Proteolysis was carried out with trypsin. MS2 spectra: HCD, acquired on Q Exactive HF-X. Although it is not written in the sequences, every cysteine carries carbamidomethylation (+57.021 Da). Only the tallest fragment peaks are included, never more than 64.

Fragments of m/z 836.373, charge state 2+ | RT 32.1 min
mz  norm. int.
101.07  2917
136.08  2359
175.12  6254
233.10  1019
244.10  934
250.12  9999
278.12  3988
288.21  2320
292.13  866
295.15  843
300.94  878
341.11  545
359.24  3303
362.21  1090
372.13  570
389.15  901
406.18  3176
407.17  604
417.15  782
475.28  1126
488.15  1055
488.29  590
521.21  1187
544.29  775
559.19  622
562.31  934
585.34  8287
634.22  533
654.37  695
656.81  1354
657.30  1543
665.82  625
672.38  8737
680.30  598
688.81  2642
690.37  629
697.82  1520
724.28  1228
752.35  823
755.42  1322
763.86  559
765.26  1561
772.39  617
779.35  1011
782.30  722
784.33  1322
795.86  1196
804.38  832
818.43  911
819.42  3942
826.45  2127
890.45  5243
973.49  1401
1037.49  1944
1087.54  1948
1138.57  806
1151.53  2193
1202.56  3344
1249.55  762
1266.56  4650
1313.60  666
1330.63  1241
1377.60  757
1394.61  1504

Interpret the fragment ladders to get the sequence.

Taking the precursor at m/z 836.373 with its charge of 2+, we get a neutral mass of 1670.731 Da.

For the y series, read from the C-terminus and start from water plus a proton (19.018):
y1 175.12: +156.10 = R
y2 288.21: +113.09 = L/I
y3 359.24: +71.03 = A
y4 488.29: +129.05 = E
y5 585.34: +97.05 = P
y6 672.38: +87.04 = S
y7 819.42: +147.04 = M(+15.99)
y8 890.45: +71.03 = A
y9 1037.49: +147.04 = M(+15.99)
y10 1151.53: +114.04 = N
y11 1266.56: +115.03 = D
y12 1394.61: +128.05 = Q
The gap from the last y ion to the whole peptide (MH+) is 277.13, which corresponds to an unresolved gap

b series | from N-terminus | start H+ (1.007):
b2 278.12: +277.11 = a gap that could be N + Y
b3 406.18: +128.06 = Q
b4 521.21: +115.03 = D
b6 782.30: +261.09 = a gap that could be C(+57.02) + T, or M(+15.99) + N

That gives <gap 277.11>QDNM[Oxidation]AM[Oxidation]SPEALR; these steps do not settle the rest. Read L as L or I.

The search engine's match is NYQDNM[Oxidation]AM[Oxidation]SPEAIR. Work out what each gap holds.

NY weighs 277.106, for the gap of 277.11.
The peptide's calculated mass is 1670.703 Da.

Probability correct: 99%
Marked peaks: y1 175.12 | y2 288.21 | y3 359.24 | y4 488.29 | y5 585.34 | y6 672.38 | y7 819.42 | y8 890.45 | y9 1037.49 | y10 1151.53 | y11 1266.56 | y12 1394.61 | y12(2+) 697.82 | y13(2+) 779.35 | b2 278.12 | b3 406.18 | b4 521.21 | b6 782.30 | y6-18 654.37 | y7-64 755.42 | y8-64 826.45 | y9-64 973.49 | y11-64 1202.56 | y12-64 1330.63 | y12-17 1377.60 | y12-64(2+) 665.82 | y12-18(2+) 688.81 | b3-17 389.15 | b6-17 765.26 | a2 250.12 | internal QD 244.10 | internal YQ 292.13 | immonium Q 101.07 | immonium Y 136.08